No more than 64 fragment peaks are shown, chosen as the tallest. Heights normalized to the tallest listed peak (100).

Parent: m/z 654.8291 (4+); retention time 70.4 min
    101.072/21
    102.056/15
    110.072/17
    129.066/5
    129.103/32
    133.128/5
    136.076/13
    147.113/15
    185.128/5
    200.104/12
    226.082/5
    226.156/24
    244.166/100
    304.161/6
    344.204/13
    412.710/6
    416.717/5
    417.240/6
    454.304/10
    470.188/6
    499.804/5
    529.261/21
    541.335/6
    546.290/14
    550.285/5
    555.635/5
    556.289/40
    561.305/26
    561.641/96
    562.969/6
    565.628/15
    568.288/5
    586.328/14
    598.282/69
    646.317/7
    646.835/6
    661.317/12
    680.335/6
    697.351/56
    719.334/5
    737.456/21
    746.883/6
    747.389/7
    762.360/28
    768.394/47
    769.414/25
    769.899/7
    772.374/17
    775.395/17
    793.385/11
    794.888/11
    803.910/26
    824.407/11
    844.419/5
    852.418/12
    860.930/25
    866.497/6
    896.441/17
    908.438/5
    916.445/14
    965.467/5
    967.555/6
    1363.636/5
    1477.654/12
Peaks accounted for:
  147.11 y(1)
  244.17 y(2)
  454.30 y(4)
  541.34 y(5)
  737.46 y(7)
  866.50 y(8)
  967.56 y(9)
  746.88 y(14)++
  775.40 y(15)++
  803.91 y(16)++
  860.93 y(17)++
  226.16 b(2)
  598.28 b(5)
  697.35 b(6)
  768.39 b(7)
  896.44 b(8)
  129.10 y(1)-H2O
  852.42 y(17)-NH3++
  916.45 y(18)-NH3++
  680.34 b(6)-NH3
  129.07 GA internal
  200.10 AQ internal
  470.19 PENE internal
  101.07 immonium Q
  102.06 immonium E
  110.07 immonium H
  747.39 y(14)++ isotope
First choice: KPENEVAQNGGAETSHTEPVSPIPK, confident, 99%
Modified residues: none
Chemical formula: C111H178N32O41
Share of listed intensity explained: 55%
Backbone bonds with an ion: 15 of 24
From protein: SR-related and CTD-associated factor 4 (SCAF4, O95104)
Location: 636-660
Protein's organism: Homo sapiens
Precursor neutral mass: 2615.287 Da

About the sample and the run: The sample was taken from Homo sapiens. Sample details: material: cultured cells; method: SILAC triplex (light, medium, heavy), Q Exactive HCD DDA; mixed cell types: embryonic stem cells, embryonic stem cell-derived MSC, bone marrow-derived MSC; extract: chromatin-bound protein fraction; fraction: 3. Protease used: trypsin. MS/MS fragmentation: HCD.